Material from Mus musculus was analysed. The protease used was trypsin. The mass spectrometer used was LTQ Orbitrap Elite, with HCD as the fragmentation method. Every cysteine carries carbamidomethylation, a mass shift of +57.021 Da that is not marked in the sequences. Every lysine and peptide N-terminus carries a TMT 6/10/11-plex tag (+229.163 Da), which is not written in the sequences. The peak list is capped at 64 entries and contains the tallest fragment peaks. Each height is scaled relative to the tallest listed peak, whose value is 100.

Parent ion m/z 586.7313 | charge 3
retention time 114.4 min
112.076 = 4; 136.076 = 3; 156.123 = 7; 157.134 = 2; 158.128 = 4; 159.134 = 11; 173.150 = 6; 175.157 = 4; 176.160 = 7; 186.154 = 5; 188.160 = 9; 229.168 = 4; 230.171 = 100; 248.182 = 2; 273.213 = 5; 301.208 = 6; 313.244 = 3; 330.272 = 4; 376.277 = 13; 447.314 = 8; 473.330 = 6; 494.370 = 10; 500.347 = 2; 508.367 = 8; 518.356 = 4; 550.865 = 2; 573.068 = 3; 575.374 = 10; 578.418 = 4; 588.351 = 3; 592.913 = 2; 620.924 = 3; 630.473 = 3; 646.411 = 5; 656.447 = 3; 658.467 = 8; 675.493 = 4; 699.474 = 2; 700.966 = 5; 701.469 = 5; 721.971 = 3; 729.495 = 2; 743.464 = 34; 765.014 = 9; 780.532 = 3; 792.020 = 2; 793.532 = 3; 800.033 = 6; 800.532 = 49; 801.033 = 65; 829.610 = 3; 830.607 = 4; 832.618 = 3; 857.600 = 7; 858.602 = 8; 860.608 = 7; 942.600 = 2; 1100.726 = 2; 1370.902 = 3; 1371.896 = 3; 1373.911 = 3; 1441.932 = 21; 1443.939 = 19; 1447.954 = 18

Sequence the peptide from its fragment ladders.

Precursor at m/z 586.7313 and 3+, hence neutral mass 1757.172 Da.

y series, read from the C-terminus, starting from water plus a proton (19.018):
y1 376.277: +357.259 = K(+229.16)
y2 447.314: +71.037 = A
y3 518.356: +71.042 = A
y4 575.374: +57.018 = G
y5 646.411: +71.037 = A
y6 743.464: +97.053 = P
y7 1100.726: +357.262 = K(+229.16)
End of the y ladder to MH+: 657.45 = possibly A + K(+229.16), after taking off the terminal +229.16

Start at 1.007 (a proton) and follow the b series from the N-terminus:
b1 301.208: +300.201 = A with the terminal +229.16
b2 658.467: +357.259 = K(+229.16)

AKKPAGAAK matches; calculated mass 1757.170 Da.

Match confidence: very high, 99%
Labelled peaks: 230.171 = cleaved tag; 273.213 = a1; 301.208 = b1; 376.277 = y1; 447.314 = y2; 508.367 = b3^2; 518.356 = y3; 550.865 = y7^2; 575.374 = y4; 620.924 = b6^2; 630.473 = a2; 646.411 = y5; 656.447 = b7^2; 658.467 = b2; 729.495 = y8^2; 743.464 = y6; 1100.726 = y7